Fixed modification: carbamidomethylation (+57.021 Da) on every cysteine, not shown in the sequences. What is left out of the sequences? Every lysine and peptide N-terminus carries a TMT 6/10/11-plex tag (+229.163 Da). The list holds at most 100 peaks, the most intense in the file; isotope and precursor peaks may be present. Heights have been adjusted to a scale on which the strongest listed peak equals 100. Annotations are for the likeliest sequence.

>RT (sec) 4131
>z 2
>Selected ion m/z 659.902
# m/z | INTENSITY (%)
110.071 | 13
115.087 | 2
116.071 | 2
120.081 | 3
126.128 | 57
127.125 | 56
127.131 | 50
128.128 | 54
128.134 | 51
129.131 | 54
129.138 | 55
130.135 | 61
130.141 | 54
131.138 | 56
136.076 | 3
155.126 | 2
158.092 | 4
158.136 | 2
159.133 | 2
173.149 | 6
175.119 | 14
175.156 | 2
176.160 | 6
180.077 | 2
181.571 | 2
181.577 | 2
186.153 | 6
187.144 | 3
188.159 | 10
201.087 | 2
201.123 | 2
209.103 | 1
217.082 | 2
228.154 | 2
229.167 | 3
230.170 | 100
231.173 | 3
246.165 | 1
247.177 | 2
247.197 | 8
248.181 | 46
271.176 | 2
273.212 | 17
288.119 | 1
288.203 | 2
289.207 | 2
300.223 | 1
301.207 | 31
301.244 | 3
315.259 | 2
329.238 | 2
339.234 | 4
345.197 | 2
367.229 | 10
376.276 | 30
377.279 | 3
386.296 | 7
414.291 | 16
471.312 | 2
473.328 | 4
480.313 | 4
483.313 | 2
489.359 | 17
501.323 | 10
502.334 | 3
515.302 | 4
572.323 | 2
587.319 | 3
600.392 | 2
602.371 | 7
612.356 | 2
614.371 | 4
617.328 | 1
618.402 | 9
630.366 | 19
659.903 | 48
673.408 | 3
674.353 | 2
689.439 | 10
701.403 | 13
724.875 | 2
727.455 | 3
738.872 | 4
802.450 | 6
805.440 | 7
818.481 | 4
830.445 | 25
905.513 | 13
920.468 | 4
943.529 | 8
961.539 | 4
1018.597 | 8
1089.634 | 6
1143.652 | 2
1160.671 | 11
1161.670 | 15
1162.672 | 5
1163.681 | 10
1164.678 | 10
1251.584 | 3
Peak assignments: 376.276 y1, 489.359 y2, 618.402 y3, 689.439 y4, 818.481 y5, 905.513 y6, 1018.597 y7, 301.207 b1, 414.291 b2, 501.323 b3, 630.366 b4, 701.403 b5, 830.445 b6, 943.529 b7, 600.392 y3-H2O, 483.313 b3-H2O, 612.356 b4-H2O, 273.212 a1, 386.296 a2, 473.328 a3, 602.371 a4, 673.408 a5, 802.450 a6, 659.903 precursor++, 288.119 internal SEA, 230.170 whole tag, 126.128 reporter, 127.125 reporter, 127.131 reporter, 128.128 reporter, 128.134 reporter, 129.131 reporter, 129.138 reporter, 130.135 reporter, 130.141 reporter, 131.138 reporter, 231.173 whole tag iso1, 377.279 y1 iso1
Top hit: ALSEAELK, probability 99%
Formula: C53[13C]8H105N11[15N]2O18
Calculated mass: 1317.7910 Da
Intensity explained: 77%
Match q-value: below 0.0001
Source protein: PH and SEC7 domain-containing protein 1 (Psd, Q5DTT2)
Organism: Mus musculus
Precursor neutral mass: 1317.789 Da
Residues whose order the peaks leave open: none

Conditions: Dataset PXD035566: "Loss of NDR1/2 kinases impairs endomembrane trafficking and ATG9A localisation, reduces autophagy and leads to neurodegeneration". Organism of origin: Mus musculus. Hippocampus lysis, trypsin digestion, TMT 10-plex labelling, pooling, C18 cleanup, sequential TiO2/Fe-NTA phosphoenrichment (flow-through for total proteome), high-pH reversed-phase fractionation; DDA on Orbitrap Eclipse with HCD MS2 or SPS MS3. Digestion of the proteins employed trypsin. The spectra come from Orbitrap Eclipse, and fragmentation was by HCD.